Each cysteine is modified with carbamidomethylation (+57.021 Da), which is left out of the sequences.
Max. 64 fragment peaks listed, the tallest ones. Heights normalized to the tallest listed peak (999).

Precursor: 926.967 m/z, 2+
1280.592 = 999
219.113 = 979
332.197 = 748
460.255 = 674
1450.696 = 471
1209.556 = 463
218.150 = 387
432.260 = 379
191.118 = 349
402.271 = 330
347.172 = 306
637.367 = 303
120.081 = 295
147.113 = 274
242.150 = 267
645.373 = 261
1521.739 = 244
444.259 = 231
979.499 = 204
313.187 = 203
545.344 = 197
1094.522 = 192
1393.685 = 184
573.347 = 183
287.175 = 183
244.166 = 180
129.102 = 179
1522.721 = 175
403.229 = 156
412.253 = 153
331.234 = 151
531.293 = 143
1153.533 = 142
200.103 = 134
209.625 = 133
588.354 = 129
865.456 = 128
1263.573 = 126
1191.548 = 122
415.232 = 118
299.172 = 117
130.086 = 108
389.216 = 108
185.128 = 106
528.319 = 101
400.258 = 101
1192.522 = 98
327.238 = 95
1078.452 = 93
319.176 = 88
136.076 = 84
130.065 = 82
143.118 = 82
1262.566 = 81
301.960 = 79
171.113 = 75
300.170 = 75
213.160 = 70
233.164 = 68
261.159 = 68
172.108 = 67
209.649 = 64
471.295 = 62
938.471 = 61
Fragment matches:
m/z 147.113: y1
m/z 218.150: y2
m/z 331.234: y3
m/z 402.271: y4
m/z 588.354: y5
m/z 645.373: y6
m/z 865.456: y8
m/z 979.499: y9
m/z 1094.522: y10
m/z 1209.556: y11
m/z 1280.592: y12
m/z 1393.685: y13
m/z 1450.696: y14
m/z 1521.739: y15
m/z 219.113: b2
m/z 332.197: b3
m/z 403.229: b4
m/z 460.255: b5
m/z 129.102: y1-18
m/z 130.086: y1-17
m/z 1192.522: y11-17
m/z 1263.573: y12-17
m/z 191.118: a2
m/z 432.260: a5
m/z 143.118: internal-GI-28
m/z 171.113: internal-GI
m/z 185.128: internal-IA
m/z 233.164: internal-FI-28
m/z 242.150: internal-IAG
m/z 261.159: internal-FI
m/z 313.187: internal-AGIA
m/z 389.216: internal-FIAG
m/z 120.081: immonium F
m/z 136.076: immonium Y
ID: AFIAGIADDNGYGWAIAK
Confidence: 99%
Elemental formula: C86H125N21O25
Theoretical neutral mass: 1851.9155 Da
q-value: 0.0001
Neutral mass: 1851.919 Da

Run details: Species: Arabidopsis thaliana. Sample details: strain: Columbia-0; genotype: wild type. Proteolysis was carried out with trypsin. Tandem mass spectra were obtained on Q Exactive HF by means of HCD fragmentation.